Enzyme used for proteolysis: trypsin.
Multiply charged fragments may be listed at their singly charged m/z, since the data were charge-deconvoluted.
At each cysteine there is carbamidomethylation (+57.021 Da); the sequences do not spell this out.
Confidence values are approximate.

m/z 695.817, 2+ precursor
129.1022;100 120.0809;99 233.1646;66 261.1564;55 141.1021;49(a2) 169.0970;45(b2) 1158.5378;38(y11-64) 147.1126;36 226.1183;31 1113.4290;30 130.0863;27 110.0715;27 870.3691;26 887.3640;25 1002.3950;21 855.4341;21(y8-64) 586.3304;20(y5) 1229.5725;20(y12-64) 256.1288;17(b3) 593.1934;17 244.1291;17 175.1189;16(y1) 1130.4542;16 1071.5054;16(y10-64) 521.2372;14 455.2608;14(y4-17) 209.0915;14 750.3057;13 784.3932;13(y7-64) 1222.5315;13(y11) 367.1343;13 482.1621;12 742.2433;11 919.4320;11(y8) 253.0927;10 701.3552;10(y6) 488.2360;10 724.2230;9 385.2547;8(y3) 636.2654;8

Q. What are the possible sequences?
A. PASSEAM[Oxidation]DNSPIR
Reliability: high, 99%

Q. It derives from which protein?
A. Caprin homolog (LOC118282058, A0A9R0F486, Spodoptera frugiperda), residues 12 to 24.

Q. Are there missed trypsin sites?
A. The peptide contains none.

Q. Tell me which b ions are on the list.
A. b2 and b3.

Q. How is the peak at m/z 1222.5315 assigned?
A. At m/z 1222.5315: y11, corresponding to the last 11 residues (SSEAMDNSPIR), charge 1+.